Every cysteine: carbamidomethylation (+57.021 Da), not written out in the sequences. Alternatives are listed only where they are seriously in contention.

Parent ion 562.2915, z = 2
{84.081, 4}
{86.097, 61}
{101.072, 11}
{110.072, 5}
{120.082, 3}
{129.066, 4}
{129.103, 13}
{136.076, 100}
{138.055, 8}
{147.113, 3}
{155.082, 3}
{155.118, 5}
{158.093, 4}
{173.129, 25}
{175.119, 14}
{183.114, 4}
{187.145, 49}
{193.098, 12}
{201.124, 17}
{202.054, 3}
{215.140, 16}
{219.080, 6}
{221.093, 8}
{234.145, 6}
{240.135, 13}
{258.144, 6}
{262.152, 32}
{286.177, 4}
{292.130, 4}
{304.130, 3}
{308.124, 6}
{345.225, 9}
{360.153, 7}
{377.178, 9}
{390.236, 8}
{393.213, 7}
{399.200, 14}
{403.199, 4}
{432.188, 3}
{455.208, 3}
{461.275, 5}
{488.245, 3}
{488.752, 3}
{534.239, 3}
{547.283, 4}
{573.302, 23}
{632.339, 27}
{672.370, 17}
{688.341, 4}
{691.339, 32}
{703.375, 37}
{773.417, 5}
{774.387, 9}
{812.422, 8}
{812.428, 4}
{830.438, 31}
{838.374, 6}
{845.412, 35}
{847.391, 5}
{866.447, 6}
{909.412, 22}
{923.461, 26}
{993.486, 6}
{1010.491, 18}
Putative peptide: LSGYAGNAGVSK, very high
Modified residues: none
Calculated monoisotopic mass: 1122.5669 Da
Assigned peaks: 147.113 [y1] | 234.145 [y2] | 390.236 [y4] | 461.275 [y5] | 632.339 [y7] | 703.375 [y8] | 866.447 [y9] | 923.461 [y10] | 1010.491 [y11] | 201.124 [b2] | 258.144 [b3] | 129.103 [y1-H2O] | 183.114 [b2-H2O] | 240.135 [b3-H2O] | 403.199 [b4-H2O] | 173.129 [a2] | 101.072 [int. AG-CO] | 129.066 [int. AG] | 193.098 [int. GY-CO] | 221.093 [int. GY] | 292.130 [int. GYA] | 308.124 [int. SGY] | 84.081 [imm K-NH3] | 86.097 [imm L/I] | 136.076 [imm Y]

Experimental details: Taxonomy: Enterobacter cloacae. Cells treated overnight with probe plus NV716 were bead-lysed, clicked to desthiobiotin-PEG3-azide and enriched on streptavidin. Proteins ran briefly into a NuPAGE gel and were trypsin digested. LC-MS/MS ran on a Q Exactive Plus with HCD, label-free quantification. Experimental condition: strain: ATCC 23355; material: cell lysate; extract: streptavidin enrichment of click-labelled proteins. Digest: trypsin. Which instrument? Q Exactive Plus. Where isotope peaks gave a fragment's charge, it was converted to its singly charged m/z.